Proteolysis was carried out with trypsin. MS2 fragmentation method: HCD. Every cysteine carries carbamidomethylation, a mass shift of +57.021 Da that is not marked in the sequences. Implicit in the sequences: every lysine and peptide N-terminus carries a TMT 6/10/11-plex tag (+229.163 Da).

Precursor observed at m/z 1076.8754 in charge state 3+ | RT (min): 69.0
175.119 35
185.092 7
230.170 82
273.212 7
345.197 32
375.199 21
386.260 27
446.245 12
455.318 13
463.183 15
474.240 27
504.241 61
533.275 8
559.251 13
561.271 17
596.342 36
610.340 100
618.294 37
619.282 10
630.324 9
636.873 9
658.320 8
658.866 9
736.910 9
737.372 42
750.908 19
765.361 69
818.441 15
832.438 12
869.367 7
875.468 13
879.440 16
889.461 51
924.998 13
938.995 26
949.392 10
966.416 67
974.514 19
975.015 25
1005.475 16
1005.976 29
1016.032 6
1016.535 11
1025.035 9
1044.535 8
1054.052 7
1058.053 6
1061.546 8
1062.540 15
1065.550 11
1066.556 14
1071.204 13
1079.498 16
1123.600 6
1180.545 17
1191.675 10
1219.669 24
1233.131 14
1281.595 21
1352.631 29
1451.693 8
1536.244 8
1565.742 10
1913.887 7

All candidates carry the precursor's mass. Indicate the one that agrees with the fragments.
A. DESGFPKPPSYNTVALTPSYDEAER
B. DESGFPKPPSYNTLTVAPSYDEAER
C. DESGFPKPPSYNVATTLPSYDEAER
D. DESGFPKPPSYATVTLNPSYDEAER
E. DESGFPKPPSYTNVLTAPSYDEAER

C
Matching the b and y ions to the spectrum gives 21 for A, 20 for B, 26 for C, 17 for D and 17 for E.

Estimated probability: 99%
Labelled peaks: 175.12 -> y1 | 375.20 -> y3 | 504.24 -> y4 | 869.37 -> y7 | 966.42 -> y8 | 1079.50 -> y9 | 1180.55 -> y10 | 1281.60 -> y11 | 1352.63 -> y12 | 1451.69 -> y13 | 1565.74 -> y14 | 1005.48 -> y18++ | 345.20 -> b1 | 474.24 -> b2 | 561.27 -> b3 | 618.29 -> b4 | 765.36 -> b5 | 1219.67 -> b7 | 610.34 -> b7++ | 658.87 -> b8++ | 750.91 -> b10++ | 832.44 -> b11++ | 889.46 -> b12++ | 939.00 -> b13++ | 974.51 -> b14++ | 1025.04 -> b15++ | 949.39 -> y8-NH3 | 1016.03 -> b15-H2O++ | 1066.56 -> b16-H2O++ | 1123.60 -> b17-NH3++ | 446.25 -> a2 | 533.28 -> a3 | 1191.68 -> a7 | 1071.20 -> parent-NH3+++ | 185.09 -> PS internal | 455.32 -> PK internal | 463.18 -> PSYD internal | 559.25 -> PPSYN internal | 658.32 -> PPSYNV internal | 230.17 -> cleaved tag | 975.02 -> b14++ iso1 | 1005.98 -> y18++ iso1 | 1016.54 -> b15-H2O++ iso1